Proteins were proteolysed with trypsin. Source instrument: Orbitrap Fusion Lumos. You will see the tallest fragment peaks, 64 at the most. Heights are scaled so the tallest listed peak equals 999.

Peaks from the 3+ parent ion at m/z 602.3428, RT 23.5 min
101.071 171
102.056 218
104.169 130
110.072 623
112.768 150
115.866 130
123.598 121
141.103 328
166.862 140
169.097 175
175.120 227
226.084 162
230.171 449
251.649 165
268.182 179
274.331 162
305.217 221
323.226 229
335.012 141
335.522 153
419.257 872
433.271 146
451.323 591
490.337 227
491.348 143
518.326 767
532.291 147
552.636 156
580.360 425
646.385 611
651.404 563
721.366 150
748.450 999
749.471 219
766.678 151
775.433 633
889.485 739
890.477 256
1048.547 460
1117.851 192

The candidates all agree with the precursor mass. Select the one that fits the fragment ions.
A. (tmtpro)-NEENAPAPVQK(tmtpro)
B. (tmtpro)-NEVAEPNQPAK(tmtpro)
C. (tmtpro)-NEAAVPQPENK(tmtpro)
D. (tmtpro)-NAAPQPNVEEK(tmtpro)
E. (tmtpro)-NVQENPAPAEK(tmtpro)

Option E. Per candidate, the matched b and y ions number 2 for A, 2 for B, 2 for C, 3 for D and 9 for E.

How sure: 0.99
Identified fragments: 748.450 is y4 | 419.257 is b1 | 518.326 is b2 | 889.485 is b5 | 775.433 is b4 | 646.385 is b3 | 451.323 is y1 | 651.404 is y3 | 580.360 is y2 | 141.103 is PA-CO internal | 490.337 is a2 | 305.217 is intact tag | 102.056 is imm. E | 169.097 is PA internal | 101.071 is imm. Q